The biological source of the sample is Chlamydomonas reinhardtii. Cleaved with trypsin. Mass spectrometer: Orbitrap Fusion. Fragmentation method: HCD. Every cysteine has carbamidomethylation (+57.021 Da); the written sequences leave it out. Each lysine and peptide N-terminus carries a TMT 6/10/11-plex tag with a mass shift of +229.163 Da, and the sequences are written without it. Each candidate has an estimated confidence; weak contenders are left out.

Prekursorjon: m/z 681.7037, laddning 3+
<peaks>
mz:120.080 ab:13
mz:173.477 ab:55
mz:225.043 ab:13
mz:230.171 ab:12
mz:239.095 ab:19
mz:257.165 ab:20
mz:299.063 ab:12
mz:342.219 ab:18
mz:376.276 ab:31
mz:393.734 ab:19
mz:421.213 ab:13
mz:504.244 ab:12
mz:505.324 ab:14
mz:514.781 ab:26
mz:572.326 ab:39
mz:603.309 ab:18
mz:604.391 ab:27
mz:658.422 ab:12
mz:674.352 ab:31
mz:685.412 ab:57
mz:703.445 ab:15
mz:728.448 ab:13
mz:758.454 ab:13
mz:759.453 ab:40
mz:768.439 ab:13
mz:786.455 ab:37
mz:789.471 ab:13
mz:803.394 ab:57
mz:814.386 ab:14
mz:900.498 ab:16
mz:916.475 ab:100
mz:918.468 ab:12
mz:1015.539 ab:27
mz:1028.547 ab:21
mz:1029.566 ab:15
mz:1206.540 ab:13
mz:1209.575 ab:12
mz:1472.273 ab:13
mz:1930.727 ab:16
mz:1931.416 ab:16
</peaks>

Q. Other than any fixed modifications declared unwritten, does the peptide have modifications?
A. None.

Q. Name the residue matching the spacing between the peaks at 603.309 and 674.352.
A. The spacing comes out at 71.043. That corresponds to alanine (A), residue mass 71.037.

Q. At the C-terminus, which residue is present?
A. R = arginine.

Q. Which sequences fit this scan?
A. NIDLTNQVLEAVEEAR
Certainty: 0.99

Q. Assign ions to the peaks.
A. 230.17 cleaved tag, 504.24 y4, 572.33 b3, 603.31 y5, 674.35 y6, 685.41 b4, 768.44 b5-H2O, 786.46 b5, 803.39 y7, 900.50 b6, 916.48 y8, 1015.54 y9, 1028.55 b7

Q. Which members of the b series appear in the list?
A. b3, b4, b5, b6 and b7.

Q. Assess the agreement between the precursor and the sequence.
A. Expected m/z 681.7022; deviation +2.2 ppm.

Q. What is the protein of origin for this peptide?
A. Cilia- and flagella-associated protein 36 (CHLRE_09g395250v5, A0A2K3DD80), residues 94 to 109.

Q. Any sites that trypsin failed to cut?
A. None were missed.